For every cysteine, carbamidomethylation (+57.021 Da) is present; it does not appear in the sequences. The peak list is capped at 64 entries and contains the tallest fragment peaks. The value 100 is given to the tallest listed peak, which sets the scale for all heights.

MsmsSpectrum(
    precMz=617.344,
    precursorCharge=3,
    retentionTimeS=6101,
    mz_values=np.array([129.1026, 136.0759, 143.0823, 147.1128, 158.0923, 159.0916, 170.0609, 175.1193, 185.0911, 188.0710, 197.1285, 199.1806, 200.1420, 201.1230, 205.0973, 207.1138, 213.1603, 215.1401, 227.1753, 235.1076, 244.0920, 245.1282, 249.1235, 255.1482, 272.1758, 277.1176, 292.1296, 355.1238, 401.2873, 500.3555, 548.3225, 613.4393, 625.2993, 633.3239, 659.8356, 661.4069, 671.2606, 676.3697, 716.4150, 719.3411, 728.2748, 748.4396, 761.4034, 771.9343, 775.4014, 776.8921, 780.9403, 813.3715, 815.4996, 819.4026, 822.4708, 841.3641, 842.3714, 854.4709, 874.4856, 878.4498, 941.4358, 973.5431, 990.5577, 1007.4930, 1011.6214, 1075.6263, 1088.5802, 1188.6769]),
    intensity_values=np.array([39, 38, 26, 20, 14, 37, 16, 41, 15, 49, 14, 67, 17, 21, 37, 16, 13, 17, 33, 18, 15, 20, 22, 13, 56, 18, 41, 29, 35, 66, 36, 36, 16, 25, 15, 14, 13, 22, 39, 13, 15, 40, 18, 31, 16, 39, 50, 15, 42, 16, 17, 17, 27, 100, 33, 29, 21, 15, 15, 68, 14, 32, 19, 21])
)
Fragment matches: 143.0823 is b(2), 158.0923 is y(1)-NH3, 175.1193 is y(1), 401.2873 is y(3), 500.3555 is y(4), 613.4393 is y(5), 716.4150 is y(12)++, 771.9343 is y(13)-H2O++, 775.4014 is b(7), 780.9403 is y(13)++, 815.4996 is y(7), 822.4708 is y(14)-CH4SO++, 854.4709 is y(14)++, 1011.6214 is y(9)-CH4SO, 1075.6263 is y(9)
Proposed sequence: AAFEDKILM[Oxidation]SDIVILR
Probability correct: 99%
Lower-ranked matches: none
Mods: oxidation on M9 | Calculated mass: 1849.0019 Da | Intensity explained: 31% | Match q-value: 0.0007 | From protein: Ribosome biogenesis protein BMS1 (BMS1, Q08965) | Organism: Saccharomyces cerevisiae | Observed mass: 1849.010 Da | Residues the ladder does not order: D5-I7, L8-M9, S10-D11

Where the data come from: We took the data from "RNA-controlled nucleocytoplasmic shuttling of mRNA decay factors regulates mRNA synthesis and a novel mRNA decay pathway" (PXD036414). The sample was sourced from Saccharomyces cerevisiae. The sample: treatment: anti-FLAG pull-down (bait Xrn1-FLAG); extract: SDS-PAGE in-gel tryptic digest. Peptides were generated by digestion with trypsin. Acquired on Q Exactive with HCD.